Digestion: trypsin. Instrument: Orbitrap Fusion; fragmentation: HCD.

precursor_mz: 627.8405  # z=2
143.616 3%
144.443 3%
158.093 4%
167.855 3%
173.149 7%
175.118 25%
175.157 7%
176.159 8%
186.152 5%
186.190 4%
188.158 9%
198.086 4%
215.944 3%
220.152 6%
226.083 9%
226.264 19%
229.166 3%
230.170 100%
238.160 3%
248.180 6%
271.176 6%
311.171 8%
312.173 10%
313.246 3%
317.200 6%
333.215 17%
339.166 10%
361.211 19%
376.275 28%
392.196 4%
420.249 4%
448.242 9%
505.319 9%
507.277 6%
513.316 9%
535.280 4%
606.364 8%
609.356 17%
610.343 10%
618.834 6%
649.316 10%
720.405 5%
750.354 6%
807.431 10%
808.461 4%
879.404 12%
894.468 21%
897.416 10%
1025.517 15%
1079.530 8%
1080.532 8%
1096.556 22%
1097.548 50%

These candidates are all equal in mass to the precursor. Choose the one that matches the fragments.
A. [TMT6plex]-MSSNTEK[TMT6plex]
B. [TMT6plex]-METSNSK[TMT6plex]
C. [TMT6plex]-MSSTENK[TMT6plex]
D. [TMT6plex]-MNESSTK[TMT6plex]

Candidate A. Number of matched b and y ions: 12 for A, 4 for B, 8 for C and 4 for D.

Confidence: firm
Assignments:
230.170: intact tag
376.275: y1
894.468: y6
361.211: b1
333.215: a1
879.404: b6
807.431: y5
649.316: b4
448.242: b2
505.319: y2
606.364: y3
750.354: b5
507.277: a3
618.834: precursor-H2O(2+)
720.405: y4
535.280: b3
420.249: a2